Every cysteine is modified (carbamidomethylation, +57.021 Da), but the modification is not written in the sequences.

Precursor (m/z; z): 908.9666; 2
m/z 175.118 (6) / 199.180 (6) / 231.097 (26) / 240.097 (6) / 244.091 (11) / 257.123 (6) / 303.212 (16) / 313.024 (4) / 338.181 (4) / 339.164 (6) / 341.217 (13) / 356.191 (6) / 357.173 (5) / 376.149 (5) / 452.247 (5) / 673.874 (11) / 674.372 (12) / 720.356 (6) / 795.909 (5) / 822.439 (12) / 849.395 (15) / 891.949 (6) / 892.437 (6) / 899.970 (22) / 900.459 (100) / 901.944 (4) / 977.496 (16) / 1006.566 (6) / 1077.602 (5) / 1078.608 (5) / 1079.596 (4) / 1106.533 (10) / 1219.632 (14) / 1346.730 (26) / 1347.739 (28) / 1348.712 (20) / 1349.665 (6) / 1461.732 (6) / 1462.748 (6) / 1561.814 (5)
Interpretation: QQVLELEKEFHFNR
ID confidence: 99%
Could also be: none in contention
Mods: none
Calculated mass: 1815.9268 Da
Mass error: -4.5 ppm
Bond coverage: 7 of 13
Order not fixed by the main ion series: L4-L6, F10-N13
Marked peaks:
m/z 175.118 (6) <y1> / 199.180 (6) <unassigned> / 231.097 (26) <unassigned> / 240.097 (6) <b2-NH3> / 244.091 (11) <unassigned> / 257.123 (6) <b2> / 303.212 (16) <unassigned> / 313.024 (4) <unassigned> / 338.181 (4) <b3-H2O> / 339.164 (6) <b3-NH3> / 341.217 (13) <internal QVL> / 356.191 (6) <b3> / 357.173 (5) <unassigned> / 376.149 (5) <unassigned> / 452.247 (5) <b4-NH3> / 673.874 (11) <unassigned> / 674.372 (12) <unassigned> / 720.356 (6) <y5> / 795.909 (5) <unassigned> / 822.439 (12) <b7-H2O> / 849.395 (15) <y6> / 891.949 (6) <unassigned> / 892.437 (6) <unassigned> / 899.970 (22) <p-H2O++> / 900.459 (100) <p-NH3++> / 901.944 (4) <unassigned> / 977.496 (16) <y7> / 1006.566 (6) <unassigned> / 1077.602 (5) <unassigned> / 1078.608 (5) <unassigned> / 1079.596 (4) <unassigned> / 1106.533 (10) <y8> / 1219.632 (14) <unassigned> / 1346.730 (26) <unassigned> / 1347.739 (28) <unassigned> / 1348.712 (20) <unassigned> / 1349.665 (6) <unassigned> / 1461.732 (6) <y11> / 1462.748 (6) <y11 iso1> / 1561.814 (5) <unassigned>

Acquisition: Source species: Homo sapiens. Proteolysis was carried out with trypsin. Fragmentation by HCD.